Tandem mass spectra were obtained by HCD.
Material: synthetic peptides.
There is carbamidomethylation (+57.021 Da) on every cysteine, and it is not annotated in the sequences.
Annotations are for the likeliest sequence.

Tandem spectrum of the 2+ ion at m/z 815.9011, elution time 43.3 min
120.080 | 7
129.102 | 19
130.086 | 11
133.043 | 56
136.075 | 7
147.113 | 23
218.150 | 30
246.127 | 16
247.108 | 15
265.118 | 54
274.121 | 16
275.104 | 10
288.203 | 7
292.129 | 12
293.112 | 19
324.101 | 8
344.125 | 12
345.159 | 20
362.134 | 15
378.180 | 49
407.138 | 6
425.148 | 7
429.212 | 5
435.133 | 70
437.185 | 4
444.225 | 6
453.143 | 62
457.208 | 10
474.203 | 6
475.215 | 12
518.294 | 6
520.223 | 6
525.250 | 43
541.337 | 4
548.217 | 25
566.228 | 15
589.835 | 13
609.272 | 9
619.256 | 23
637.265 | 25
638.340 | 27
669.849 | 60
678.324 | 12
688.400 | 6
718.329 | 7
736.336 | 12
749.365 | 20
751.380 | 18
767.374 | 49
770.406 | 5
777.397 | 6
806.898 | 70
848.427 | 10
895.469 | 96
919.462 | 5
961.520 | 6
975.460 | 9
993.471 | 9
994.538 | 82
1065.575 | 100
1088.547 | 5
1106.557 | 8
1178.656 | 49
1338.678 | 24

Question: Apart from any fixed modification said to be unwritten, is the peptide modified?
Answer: No modification to report.

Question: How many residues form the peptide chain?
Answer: It contains 13 residues.

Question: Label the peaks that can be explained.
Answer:
120.080: Imm-F
129.102: y1-H2O
130.086: y1-NH3
133.043: Imm-C(cam)
136.075: Imm-Y
147.113: y1
218.150: y2
246.127: int. CL-CO
265.118: a2
274.121: int. CL
275.104: b2-H2O
293.112: b2
324.101: int. YC
345.159: int. CLA
378.180: y3
425.148: a3
435.133: b3-H2O
437.185: int. YCL
444.225: int. CLAV
453.143: b3
518.294: int. KELF
525.250: y4
548.217: b4-H2O
566.228: b4
589.835: y10^2+
609.272: a5
619.256: b5-H2O
637.265: b5
669.849: y11^2+
718.329: b6-H2O
736.336: b6
749.365: y6-H2O
751.380: y12^2+
767.374: y6
806.898: parent-H2O^2+
895.469: y7
975.460: b8-H2O
993.471: b8
994.538: y8
1065.575: y9
1088.547: b9-H2O
1106.557: b9
1178.656: y10
1338.678: y11

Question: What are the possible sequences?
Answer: EYCLAVKELFCAK, probability 99%

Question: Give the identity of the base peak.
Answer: For m/z 1065.575, the assignment is y9: the last 9 residues (AVKELFCAK), charge 1+.

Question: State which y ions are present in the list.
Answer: y1, y2, y3, y4, y6, y7, y8, y9, y10, y11 and y12.

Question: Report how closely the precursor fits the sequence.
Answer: The expected m/z is 815.9020, making the error -1.1 ppm.

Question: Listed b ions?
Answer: b2, b3, b4, b5, b6, b8 and b9.